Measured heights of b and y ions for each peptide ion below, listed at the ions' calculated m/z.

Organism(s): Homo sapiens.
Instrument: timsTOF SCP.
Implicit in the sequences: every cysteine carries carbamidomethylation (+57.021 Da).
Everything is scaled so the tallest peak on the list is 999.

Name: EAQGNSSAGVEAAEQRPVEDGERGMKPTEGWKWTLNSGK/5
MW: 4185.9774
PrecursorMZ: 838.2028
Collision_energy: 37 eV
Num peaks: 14
386.167 425 b4
403.214 872 y7^2+
405.209 478 y4
467.261 96 y8^2+
500.210 627 b5
518.293 563 y5
587.242 500 b6
745.311 999 b8
805.420 531 y7
841.890 946 b17^2+
901.401 957 b10
1013.459 202 b20^2+
1081.544 361 y19^2+
1342.620 106 b26^2+

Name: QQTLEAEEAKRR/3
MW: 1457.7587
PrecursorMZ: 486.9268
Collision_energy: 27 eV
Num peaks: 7
331.220 387 y2
430.241 719 y7^2+
459.315 698 y3
494.762 999 y8^2+
601.828 752 y10^2+
659.395 204 y5
859.474 516 y7

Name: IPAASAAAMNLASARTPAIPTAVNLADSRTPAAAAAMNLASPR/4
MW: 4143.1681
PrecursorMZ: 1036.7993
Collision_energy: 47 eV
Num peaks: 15
211.144 999 b2
272.172 576 y2
282.181 705 b3
353.218 623 b4
359.204 482 y3
430.241 611 y4
440.250 717 b5
543.325 964 y5
582.325 447 b7
749.396 517 b16^2+
784.402 611 b9
792.917 705 y16^2+
850.431 623 y17^2+
889.983 729 b19^2+
1011.529 729 b11

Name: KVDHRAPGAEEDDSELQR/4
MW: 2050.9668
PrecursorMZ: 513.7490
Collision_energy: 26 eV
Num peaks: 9
228.171 704 b2
303.178 136 y2
416.262 999 y3
531.278 590 b10^2+
545.304 465 y4
595.799 908 b11^2+
653.313 942 b12^2+
754.342 284 b14^2+
786.866 772 y14^2+

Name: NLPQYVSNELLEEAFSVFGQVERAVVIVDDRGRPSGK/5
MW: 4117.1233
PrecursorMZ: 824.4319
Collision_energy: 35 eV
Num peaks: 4
436.738 999 y8^2+
715.377 460 b6
872.470 528 y8
1045.495 258 b9

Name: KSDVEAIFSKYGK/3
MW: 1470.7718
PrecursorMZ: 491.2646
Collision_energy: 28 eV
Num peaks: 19
204.134 65 y2
216.134 582 b2
331.161 452 b3
365.200 235 y6^2+
367.198 999 y3
421.742 500 y7^2+
430.230 470 b4
495.293 452 y4
559.272 323 b5
571.316 217 y10^2+
582.325 494 y5
630.309 300 b6
634.830 717 b11^2+
663.340 153 b12^2+
672.346 347 y12^2+
729.393 429 y6
743.393 523 b7
842.477 335 y7
913.514 141 y8

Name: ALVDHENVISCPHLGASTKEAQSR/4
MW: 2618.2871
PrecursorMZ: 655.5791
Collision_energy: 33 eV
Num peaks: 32
262.151 149 y2
390.188 337 b7^2+
390.210 363 y3
399.224 175 b4
410.220 487 y7^2+
439.722 402 b8^2+
453.736 525 y8^2+
461.247 999 y4
517.765 584 y10^2+
536.283 337 b5
539.780 636 b10^2+
574.307 162 y11^2+
590.289 700 y5
642.836 402 y12^2+
665.325 376 b6
668.322 149 b12^2+
691.363 811 y13^2+
718.384 221 y6
736.851 357 b13^2+
771.378 344 y14^2+
779.368 629 b7
814.894 928 y15^2+
821.904 357 b15^2+
871.436 448 y16^2+
878.437 344 b8
900.939 383 b17^2+
906.464 285 y8
977.501 58 y9
991.521 415 b9
1034.522 532 y10
1147.607 318 y11
1168.556 130 y21^2+